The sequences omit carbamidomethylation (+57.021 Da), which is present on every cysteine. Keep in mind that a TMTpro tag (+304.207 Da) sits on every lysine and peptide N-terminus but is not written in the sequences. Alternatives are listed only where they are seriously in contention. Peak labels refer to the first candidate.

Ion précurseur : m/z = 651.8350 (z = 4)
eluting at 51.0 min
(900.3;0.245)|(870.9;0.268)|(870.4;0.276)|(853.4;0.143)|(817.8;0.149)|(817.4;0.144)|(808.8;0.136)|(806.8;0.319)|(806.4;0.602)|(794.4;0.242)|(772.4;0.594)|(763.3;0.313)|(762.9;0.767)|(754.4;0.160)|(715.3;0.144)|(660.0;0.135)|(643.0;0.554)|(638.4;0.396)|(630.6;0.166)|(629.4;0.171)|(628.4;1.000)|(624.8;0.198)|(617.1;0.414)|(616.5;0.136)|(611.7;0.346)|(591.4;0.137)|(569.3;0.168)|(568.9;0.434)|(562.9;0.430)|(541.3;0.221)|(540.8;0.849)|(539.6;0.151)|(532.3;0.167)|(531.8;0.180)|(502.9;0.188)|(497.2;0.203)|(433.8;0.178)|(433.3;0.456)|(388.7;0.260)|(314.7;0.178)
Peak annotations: 628.4 -> y6 | 314.7 -> y6^2 | 715.3 -> y7 +S | 772.4 -> y8 +G | 900.3 -> y9 +Q | 762.9 -> y15^2 | 806.4 -> y16^2 +S | 870.4 -> y17^2 +Q | 794.4 -> b5 | 817.8 -> b13^2 | 853.4 -> b14^2 +A | 629.4 -> y6 13C
Call: STATEAQSPLQSQAQGSPADVAR (0.90)
Molecular formula: C101[13C]7H179N31[15N]2O41 | Share of listed intensity explained: 37% | Bonds covered: 9 of 22 | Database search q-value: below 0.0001 | Organism: Streptomyces formicae

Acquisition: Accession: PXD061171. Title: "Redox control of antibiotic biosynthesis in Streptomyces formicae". The origin of the sample is Streptomyces formicae. Sample details: material: whole-cell biomass; medium: SFM agar; time: 5 days growth. The peptides come from proteins digested with trypsin. Data were collected with CID fragmentation on Orbitrap Eclipse. Fragment tolerance: 0.5 m/z.